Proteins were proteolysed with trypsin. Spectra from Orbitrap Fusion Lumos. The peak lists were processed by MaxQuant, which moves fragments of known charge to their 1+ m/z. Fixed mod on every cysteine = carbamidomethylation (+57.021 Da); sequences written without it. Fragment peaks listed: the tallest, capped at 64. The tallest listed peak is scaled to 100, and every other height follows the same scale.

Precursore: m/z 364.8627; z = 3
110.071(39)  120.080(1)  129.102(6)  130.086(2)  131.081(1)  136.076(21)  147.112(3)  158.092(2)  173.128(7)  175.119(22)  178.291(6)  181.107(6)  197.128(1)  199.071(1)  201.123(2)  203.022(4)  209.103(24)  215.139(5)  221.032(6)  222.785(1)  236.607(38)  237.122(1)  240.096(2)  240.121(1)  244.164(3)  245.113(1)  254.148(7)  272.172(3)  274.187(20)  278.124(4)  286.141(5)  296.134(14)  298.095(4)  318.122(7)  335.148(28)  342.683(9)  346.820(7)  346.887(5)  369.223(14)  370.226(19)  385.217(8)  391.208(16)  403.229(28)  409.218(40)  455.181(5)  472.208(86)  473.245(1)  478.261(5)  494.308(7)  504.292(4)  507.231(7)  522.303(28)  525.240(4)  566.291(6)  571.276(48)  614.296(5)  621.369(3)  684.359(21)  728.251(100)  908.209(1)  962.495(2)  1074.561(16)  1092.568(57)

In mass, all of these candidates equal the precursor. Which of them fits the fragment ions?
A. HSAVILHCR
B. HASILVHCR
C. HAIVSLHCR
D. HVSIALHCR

It is B, HASILVHCR.

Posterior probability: 0.99
Assignments: H immonium at 110.071, y1-17 at 158.092, int SI-28 at 173.128, y1 at 175.119, a2 at 181.107, int SI at 201.123, b2 at 209.103, y3^2+ at 236.607, b3-18 at 278.124, y4^2+ at 286.141, b3 at 296.134, int HC at 298.095, y2-17 at 318.122, y2 at 335.148, y5^2+ at 342.683, b4-18 at 391.208, b4 at 409.218, y3-17 at 455.181, y3 at 472.208, y8^2+ at 478.261, a5 at 494.308, b5-18 at 504.292, b5 at 522.303, y4 at 571.276, b6 at 621.369, y5 at 684.359, parent at 1092.568